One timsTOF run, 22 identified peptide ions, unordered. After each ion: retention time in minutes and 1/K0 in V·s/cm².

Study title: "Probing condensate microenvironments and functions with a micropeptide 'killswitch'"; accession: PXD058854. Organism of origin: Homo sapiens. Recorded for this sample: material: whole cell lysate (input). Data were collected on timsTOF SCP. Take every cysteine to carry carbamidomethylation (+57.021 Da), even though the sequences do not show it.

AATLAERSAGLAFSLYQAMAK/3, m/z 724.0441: 56.5 min, 1/K0 1.015
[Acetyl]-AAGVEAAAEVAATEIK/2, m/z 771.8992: 53.4 min, 1/K0 1.107
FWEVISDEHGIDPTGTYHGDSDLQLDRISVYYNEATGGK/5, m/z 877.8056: 49.8 min, 1/K0 1.047
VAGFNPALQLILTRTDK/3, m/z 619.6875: 49.3 min, 1/K0 0.906
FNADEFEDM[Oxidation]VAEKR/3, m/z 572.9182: 31.4 min, 1/K0 0.844
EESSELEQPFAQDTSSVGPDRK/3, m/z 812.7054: 29.8 min, 1/K0 0.919
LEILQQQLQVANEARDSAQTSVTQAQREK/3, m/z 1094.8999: 40.2 min, 1/K0 1.295
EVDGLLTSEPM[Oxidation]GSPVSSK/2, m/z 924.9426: 32.3 min, 1/K0 1.091
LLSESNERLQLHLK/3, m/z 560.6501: 29.7 min, 1/K0 0.850
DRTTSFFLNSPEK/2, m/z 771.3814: 32.3 min, 1/K0 1.021
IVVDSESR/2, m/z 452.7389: 14.0 min, 1/K0 0.797
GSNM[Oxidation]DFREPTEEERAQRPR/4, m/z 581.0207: 17.7 min, 1/K0 0.837
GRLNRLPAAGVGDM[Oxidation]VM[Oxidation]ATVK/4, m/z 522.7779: 39.5 min, 1/K0 0.828
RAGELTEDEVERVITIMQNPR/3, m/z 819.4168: 47.4 min, 1/K0 1.046
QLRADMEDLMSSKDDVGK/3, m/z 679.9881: 31.4 min, 1/K0 0.936
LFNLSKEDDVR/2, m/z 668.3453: 27.8 min, 1/K0 0.992
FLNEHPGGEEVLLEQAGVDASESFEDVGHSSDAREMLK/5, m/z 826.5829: 49.4 min, 1/K0 1.041
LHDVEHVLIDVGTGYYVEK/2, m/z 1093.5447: 41.5 min, 1/K0 1.262
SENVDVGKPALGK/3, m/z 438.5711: 18.6 min, 1/K0 0.822
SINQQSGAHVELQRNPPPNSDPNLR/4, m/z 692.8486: 21.8 min, 1/K0 0.900
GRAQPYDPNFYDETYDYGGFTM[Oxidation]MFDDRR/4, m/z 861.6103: 47.5 min, 1/K0 1.017
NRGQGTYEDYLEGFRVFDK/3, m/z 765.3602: 43.8 min, 1/K0 0.984